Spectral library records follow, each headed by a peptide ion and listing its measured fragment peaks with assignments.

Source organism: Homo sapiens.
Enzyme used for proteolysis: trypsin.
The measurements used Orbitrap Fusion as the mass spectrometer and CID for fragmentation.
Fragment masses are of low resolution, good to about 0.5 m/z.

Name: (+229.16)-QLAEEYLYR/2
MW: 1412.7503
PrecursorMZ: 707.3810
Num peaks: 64
230.11 17
321.03 18 y2-NH3
330.16 24 a1
338.44 12
358.15 51 b1
376.26 63
443.29 12 a2
471.28 40 b2
489.34 37
490.25 12
491.27 24
542.31 33 b3
586.20 15
613.51 14
614.25 95 y4
615.29 18 y4+i
617.16 15
632.10 14
648.60 41
658.44 11
665.05 11
671.28 70 b4
672.18 16 b4+i
686.64 45
688.22 10
695.61 67
696.25 29
698.54 63 p-H2O^2
701.71 34
731.53 15
743.32 67 y5
752.56 26
755.48 11
756.32 20
765.05 11
765.83 16
772.35 10 a5
782.45 10 b5-H2O
799.39 12
800.33 98 b5
801.10 19
806.45 42
808.15 14
815.62 11
816.42 60
828.47 34
864.17 26
872.75 89
873.40 21
943.45 54 y7
963.44 66 b6
987.35 15
1056.44 84 y8
1057.44 15 y8+i
1076.56 100 b7
1166.44 12
1167.27 10
1182.60 29
1184.52 24
1239.63 44 b8
1256.57 26
1257.52 16
1258.63 91
1259.57 38
Conf.: 99%

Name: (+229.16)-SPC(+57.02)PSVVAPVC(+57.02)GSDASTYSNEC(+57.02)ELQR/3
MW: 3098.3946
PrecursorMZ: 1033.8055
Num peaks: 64
416.24 13 y3
420.28 9
478.69 9
514.46 10 b8^2
545.30 12 y4
574.28 20 b3
616.22 10
687.27 14 y5-H2O
705.34 35 y5
706.30 12 y5+i
746.61 8
747.29 8
758.32 12 b5
834.40 17 y6
839.39 8 b6-H2O
857.49 87 b15^2 or b6
858.43 23
901.11 13 b16^2
930.40 8
933.61 8
938.97 14 y16^2
942.62 13 b17-H2O^2
948.41 25 y7
949.38 15 y7+i
956.50 100 b7
957.47 41 b7+i
999.44 7 a8
1000.52 8
1009.61 7 b8-H2O
1016.02 15
1018.47 11 y8-NH3
1022.19 23
1024.46 8
1027.48 42 b8
1028.49 11 b8+i
1036.44 16
1063.64 8 y19-H2O^2
1064.51 6
1072.69 39 y19^2
1073.53 8
1076.66 9 b19^2
1122.23 10 y20^2
1125.24 8
1197.92 20 b21^2
1198.52 61 y9
1199.50 19 y9+i
1223.62 29 b10
1224.67 18 b10+i
1299.52 23 y10
1300.52 14 y10+i
1343.08 12
1350.54 14
1351.49 9
1368.51 7 y11-H2O
1369.54 9 y11-NH3
1383.64 14
1384.68 7
1386.56 25 y11
1387.55 21 y11+i
1399.64 19
1457.54 8 y12
1463.67 30
1606.70 7
1607.73 9
Conf.: 99%

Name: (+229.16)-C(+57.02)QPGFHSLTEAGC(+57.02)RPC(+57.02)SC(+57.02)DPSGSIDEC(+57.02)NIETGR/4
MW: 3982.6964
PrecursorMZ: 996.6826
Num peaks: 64
462.21 11 y4
464.94 10
478.66 12 b6^2
513.34 16
518.17 9 b2
522.39 15 b7^2
569.95 17
578.72 13 b8^2
620.54 13
672.36 8 b4
689.32 10 y6
693.97 17 b10^2
729.51 24 b11^2
767.97 13 y14^2
811.54 35
817.53 100 b19^3
819.29 17 b5
849.35 9 y7
850.25 9
891.94 8
915.61 14
917.47 7
920.98 28
926.83 23
958.55 25
978.44 22 y8
979.48 9 y8+i
980.96 7 y26^3
987.68 10
1036.90 7
1043.57 11 b7
1044.50 11
1045.57 14
1050.30 8
1053.16 7
1055.95 9 y28^3
1077.34 10 y19^2
1093.38 40 y9
1094.42 13 y9+i
1137.38 8 b28^3
1156.05 8
1168.66 11
1175.07 28 b29^3
1205.24 7
1206.68 12
1217.04 7
1217.98 21
1225.72 53 b19^2
1226.52 15
1264.05 33 y22^2
1265.08 14
1294.37 10
1299.69 34 y23^2
1346.30 7 b22^2
1350.59 7 y12
1364.69 12
1380.70 9 b23-H2O^2
1414.64 31 y25^2
1415.47 14
1446.04 7 b24^2
1471.24 12 y26^2
1514.83 24 y27^2 or b12
1534.63 47 y14
1535.63 25 y14+i
Conf.: 99%